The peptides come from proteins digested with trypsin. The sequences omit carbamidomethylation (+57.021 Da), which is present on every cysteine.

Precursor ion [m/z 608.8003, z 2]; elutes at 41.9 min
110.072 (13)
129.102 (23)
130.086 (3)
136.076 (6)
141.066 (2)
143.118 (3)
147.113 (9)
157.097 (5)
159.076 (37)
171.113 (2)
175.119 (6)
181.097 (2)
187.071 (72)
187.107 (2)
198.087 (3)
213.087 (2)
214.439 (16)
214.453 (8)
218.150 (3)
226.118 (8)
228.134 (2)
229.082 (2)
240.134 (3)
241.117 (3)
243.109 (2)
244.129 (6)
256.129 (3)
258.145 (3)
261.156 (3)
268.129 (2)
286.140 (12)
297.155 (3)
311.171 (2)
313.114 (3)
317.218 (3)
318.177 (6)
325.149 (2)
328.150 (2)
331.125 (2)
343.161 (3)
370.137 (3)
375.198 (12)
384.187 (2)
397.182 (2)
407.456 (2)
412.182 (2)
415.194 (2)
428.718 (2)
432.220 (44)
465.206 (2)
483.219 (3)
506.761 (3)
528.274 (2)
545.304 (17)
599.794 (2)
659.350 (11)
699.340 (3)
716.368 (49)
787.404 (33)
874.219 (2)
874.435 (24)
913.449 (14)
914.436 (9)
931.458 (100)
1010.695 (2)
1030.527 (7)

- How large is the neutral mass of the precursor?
  By the relation M = (m/z − 1.00728) × 2, M is 1215.586 Da.

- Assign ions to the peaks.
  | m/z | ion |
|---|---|
| 129.10 | y1-H2O |
| 130.09 | y1-NH3 |
| 143.12 | internal-AV-CO |
| 147.11 | y1 |
| 157.10 | internal-VG |
| 159.08 | a2 |
| 171.11 | internal-AV |
| 187.07 | b2 |
| 228.13 | internal-NL |
| 243.11 | internal-AGN |
| 244.13 | y2-NH3 |
| 258.15 | a3 |
| 261.16 | y2 |
| 268.13 | b3-H2O |
| 286.14 | b3 |
| 318.18 | y3 |
| 325.15 | b4-H2O |
| 343.16 | b4 |
| 375.20 | y4 |
| 412.18 | b5-H2O |
| 415.19 | y5-NH3 |
| 428.72 | y10-H2O^2 |
| 432.22 | y5 |
| 483.22 | b6-H2O |
| 506.76 | y12-H2O^2 |
| 528.27 | y6-NH3 |
| 545.30 | y6 |
| 599.79 | p-H2O^2 |
| 659.35 | y7 |
| 699.34 | y8-NH3 |
| 716.37 | y8 |
| 787.40 | y9 |
| 874.44 | y10 |
| 913.45 | y11-H2O |
| 914.44 | y11-NH3 |
| 931.46 | y11 |
| 1030.53 | y12 |

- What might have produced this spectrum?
  DAVGSAGNLGGGNK, very high, 99%